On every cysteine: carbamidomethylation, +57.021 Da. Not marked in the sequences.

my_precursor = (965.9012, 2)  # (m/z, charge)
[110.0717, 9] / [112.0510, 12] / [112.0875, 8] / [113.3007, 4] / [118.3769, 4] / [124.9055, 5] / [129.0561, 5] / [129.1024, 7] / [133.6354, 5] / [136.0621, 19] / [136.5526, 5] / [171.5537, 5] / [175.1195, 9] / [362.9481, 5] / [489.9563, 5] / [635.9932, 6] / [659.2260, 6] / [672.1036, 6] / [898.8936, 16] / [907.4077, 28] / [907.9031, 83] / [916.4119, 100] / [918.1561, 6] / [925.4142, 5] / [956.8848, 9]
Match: no confident match
Neutral mass: 1929.788 Da

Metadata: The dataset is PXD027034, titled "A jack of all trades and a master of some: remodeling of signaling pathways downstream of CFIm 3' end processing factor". Species: Homo sapiens. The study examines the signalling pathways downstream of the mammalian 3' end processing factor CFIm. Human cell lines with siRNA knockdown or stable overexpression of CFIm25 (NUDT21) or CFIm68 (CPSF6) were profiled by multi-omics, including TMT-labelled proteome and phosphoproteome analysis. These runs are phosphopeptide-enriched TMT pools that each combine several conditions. Conditions of this sample: material: cultured cells (cell line). Spectra from Q Exactive HF.